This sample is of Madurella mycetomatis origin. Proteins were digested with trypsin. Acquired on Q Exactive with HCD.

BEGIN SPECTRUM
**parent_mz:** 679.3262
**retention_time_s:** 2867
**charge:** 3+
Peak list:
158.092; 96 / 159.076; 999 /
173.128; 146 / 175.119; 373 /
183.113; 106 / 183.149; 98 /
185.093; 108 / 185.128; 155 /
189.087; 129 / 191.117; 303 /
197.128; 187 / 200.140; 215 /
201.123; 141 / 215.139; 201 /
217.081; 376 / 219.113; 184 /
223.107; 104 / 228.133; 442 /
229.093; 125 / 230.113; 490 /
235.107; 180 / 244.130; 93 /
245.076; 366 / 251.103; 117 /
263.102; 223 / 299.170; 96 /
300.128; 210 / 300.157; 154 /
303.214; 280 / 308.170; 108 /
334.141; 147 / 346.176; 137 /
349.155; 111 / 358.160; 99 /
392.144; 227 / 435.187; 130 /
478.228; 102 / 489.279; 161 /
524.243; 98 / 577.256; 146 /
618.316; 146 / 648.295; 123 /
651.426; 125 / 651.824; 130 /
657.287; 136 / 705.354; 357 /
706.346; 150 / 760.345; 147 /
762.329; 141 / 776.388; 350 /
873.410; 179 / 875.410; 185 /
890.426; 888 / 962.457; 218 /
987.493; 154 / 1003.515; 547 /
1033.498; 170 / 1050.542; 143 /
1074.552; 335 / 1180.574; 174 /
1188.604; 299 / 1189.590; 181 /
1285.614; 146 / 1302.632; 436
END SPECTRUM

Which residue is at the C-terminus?
Lysine, symbol K.

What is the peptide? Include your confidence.
SAAFDEINNALNASEADRK - confident, 99%

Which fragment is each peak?
b2 159.076
internal AL 185.128
internal SE-CO 189.087
internal AF-CO 191.117
internal IN-CO 200.140
internal SE 217.081
internal AF 219.113
internal IN 228.133
internal NN 229.093
b3 230.113
internal FD-CO 235.107
internal DE 245.076
internal FD 263.102
internal NAL 299.170
internal NNA 300.128
y2 303.214
internal AFD 334.141
internal DEI 358.160
internal FDE 392.144
y4 489.279
y5 618.316
y12^2+ 651.824
y6 705.354
y7 776.388
y8-NH3 873.410
y8 890.426
y9 1003.515
y10 1074.552
y11 1188.604
y12-NH3 1285.614
y12 1302.632

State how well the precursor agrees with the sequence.
The calculated m/z equals 679.3275; accordingly, the error equals -1.9 ppm.